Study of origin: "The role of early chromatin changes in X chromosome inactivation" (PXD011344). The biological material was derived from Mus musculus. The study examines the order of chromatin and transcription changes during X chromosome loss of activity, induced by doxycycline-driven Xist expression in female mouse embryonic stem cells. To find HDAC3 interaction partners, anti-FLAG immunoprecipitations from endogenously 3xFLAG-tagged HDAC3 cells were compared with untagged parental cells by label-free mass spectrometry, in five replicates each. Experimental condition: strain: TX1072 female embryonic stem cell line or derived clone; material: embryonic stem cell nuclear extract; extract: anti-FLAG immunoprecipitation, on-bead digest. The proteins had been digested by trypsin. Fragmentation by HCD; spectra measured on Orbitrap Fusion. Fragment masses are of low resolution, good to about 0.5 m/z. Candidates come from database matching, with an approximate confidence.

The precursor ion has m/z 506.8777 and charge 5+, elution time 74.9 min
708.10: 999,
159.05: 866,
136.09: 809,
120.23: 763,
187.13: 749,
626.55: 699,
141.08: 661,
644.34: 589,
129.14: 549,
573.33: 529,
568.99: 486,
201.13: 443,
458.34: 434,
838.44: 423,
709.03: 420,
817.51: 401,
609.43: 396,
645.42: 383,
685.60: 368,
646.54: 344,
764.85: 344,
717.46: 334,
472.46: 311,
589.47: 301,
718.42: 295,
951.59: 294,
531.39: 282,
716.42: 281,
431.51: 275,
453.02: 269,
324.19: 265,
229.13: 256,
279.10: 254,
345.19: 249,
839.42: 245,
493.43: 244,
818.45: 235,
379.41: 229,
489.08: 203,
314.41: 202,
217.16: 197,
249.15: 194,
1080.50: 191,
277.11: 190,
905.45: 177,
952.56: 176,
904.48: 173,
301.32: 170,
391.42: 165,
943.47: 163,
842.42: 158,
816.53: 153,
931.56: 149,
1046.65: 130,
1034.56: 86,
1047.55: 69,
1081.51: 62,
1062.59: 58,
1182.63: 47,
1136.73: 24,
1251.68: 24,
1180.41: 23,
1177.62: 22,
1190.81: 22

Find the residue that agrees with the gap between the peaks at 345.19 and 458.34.
Measured gap 113.15 versus residue mass 113.08: a match to leucine or isoleucine (L/I).

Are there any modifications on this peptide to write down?
No, none.

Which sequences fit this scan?
GEVFRVVDTLYDGKLGHWLAVR - 0.99

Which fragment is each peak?
m/z 708.10: y12++
m/z 159.05: immonium W
m/z 136.09: immonium Y
m/z 120.23: immonium F
m/z 187.13: b2
m/z 626.55: y11++
m/z 644.34: y5
m/z 568.99: y10++
m/z 458.34: y4
m/z 838.44: y7
m/z 764.85: y13++
m/z 717.46: b13-H2O++
m/z 472.46: y12+++
m/z 589.47: b5
m/z 951.59: y8
m/z 345.19: y3
m/z 839.42: y7 isotope
m/z 217.16: b4++
m/z 952.56: y8 isotope
m/z 391.42: y6++
m/z 1062.59: y9-NH3
m/z 1136.73: y10
m/z 1251.68: y11

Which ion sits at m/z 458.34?
The peak at m/z 458.34 is the ion y4, which here means the last 4 residues (LAVR), charge 1+.

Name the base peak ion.
The annotation at m/z 708.10 is y12++, which stands for the last 12 residues (YDGKLGHWLAVR), charge 2+.

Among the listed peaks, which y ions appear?
y3, y4, y5, y6, y7, y8, y10, y11, y12 and y13.

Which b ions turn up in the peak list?
b2, b4 and b5.